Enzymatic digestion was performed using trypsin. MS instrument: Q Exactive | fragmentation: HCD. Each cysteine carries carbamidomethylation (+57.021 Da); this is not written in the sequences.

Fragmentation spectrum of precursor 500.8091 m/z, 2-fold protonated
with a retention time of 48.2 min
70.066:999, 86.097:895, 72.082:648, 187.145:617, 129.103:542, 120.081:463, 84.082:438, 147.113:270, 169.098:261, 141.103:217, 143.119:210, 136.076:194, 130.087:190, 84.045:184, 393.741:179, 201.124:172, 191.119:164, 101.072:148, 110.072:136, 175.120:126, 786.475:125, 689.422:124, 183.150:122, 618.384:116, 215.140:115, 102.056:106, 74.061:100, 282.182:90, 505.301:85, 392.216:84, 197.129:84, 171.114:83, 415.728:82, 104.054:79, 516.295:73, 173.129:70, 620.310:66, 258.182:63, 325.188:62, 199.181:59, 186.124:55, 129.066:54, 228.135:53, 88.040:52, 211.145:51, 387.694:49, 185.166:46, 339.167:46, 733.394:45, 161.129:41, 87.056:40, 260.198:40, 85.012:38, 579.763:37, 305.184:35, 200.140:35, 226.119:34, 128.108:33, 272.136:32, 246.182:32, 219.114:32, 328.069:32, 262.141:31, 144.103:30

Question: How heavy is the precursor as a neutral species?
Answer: 999.604 Da [(m/z − 1.00728) × 2].

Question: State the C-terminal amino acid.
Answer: Lysine (K)

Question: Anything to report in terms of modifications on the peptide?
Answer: No reportable modification.

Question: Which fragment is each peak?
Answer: 147.113 is y1 +K; 305.184 is y3 +GT; 392.216 is y4 +S; 505.301 is y5 +L; 618.384 is y6 +I; 689.422 is y7 +A; 786.475 is y8 +P; 393.741 is y8(2+); 215.140 is b2 +TI; 129.103 is y1-H2O; 130.087 is y1-NH3; 197.129 is b2-H2O; 74.061 is a1; 187.145 is a2; 141.103 is int PA-CO; 169.098 is int PA; 173.129 is int LS-CO; 183.150 is int IP-CO; 201.124 is int LS; 211.145 is int IP; 282.182 is int IPA; 70.066 is imm(P); 84.082 is imm(K-NH3); 86.097 is imm(L/I)

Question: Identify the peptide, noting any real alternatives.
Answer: TIPAILSGTK
Estimated confidence: 0.99

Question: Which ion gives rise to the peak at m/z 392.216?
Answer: m/z 392.216 = y4; the last 4 residues (SGTK), charge 1+.

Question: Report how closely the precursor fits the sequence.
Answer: Referenced to the computed m/z of 500.8055, the error is +7.2 ppm.